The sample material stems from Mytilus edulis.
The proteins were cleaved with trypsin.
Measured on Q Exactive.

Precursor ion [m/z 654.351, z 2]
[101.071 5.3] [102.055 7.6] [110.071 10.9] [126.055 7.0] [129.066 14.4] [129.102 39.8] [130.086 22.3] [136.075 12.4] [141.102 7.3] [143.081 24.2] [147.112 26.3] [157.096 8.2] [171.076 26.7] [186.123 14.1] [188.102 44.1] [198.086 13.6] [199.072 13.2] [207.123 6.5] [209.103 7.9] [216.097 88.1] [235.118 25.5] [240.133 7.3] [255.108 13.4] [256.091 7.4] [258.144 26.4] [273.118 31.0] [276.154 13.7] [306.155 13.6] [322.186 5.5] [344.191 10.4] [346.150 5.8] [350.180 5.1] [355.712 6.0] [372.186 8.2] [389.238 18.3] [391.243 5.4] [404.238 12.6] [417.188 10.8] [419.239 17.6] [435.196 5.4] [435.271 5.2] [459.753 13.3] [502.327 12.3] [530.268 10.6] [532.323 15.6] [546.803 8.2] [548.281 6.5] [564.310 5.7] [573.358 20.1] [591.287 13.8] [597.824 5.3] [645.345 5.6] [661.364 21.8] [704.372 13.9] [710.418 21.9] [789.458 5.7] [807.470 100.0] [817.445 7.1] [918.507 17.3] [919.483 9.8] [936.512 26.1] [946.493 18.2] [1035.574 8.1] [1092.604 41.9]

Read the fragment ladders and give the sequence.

The precursor at m/z 654.351 with charge 2+ has a neutral mass of 1306.687 Da.

y ions in order from the C-terminus, measured from water plus a proton (19.018):
y1 147.112: +128.094 = K
y2 276.154: +129.042 = E
y3 389.238: +113.084 = L/I
y5 573.358: +184.120 = maybe A + L/I; order not shown
y6 710.418: +137.060 = H
y7 807.470: +97.052 = P
y8 936.512: +129.042 = E
y9 1035.574: +99.062 = V
y10 1092.604: +57.030 = G
Between the last y ion and the whole peptide (MH+): 215.09 = maybe N + T, or Q + S; order not shown

b-ion ladder, read starting at the N-terminus, from a single proton (1.007):
b2 216.097: +215.090 = maybe N + T, or Q + S; order not shown
b3 273.118: +57.021 = G
b4 372.186: +99.068 = V

Sequence with mass gaps: [gap 215.090]GVEPH[gap 184.120]LEK. Leu and Ile weigh the same, so both are written L.

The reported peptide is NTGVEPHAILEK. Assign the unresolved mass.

The gap of 215.090 is NT, calculated 215.091.
The gap of 184.120 is AI, calculated 184.121.
Whole peptide: calculated 1306.688 Da, measured 1306.687.

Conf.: 99%
Peak assignments:
807.470	y7
216.097	b2
188.102	a2
1092.604	y10
129.102	y1-H2O
273.118	b3
258.144	y2-H2O
147.112	y1
936.512	y8
235.118	internal-PH
130.086	y1-NH3
710.418	y6
661.364	internal-PHAILE
573.358	y5
389.238	y3
419.239	internal-PHAI
918.507	y8-H2O
532.323	internal-PHAIL
276.154	y2
198.086	b2-H2O
306.155	internal-PHA
255.108	b3-H2O
459.753	y8-H2O^2+
199.072	b2-NH3
404.238	y7^2+
110.071	imm(H)
344.191	a4
919.483	y8-NH3
157.096	internal-GV
546.803	y10^2+
372.186	b4
1035.574	y9
209.103	internal-HA
102.055	imm(E)
256.091	b3-NH3
207.123	internal-PH-CO
355.712	y6^2+
789.458	y7-H2O
645.345	precursor-H2O^2+
322.186	internal-HAI
435.196	internal-EPHA
435.271	internal-HAIL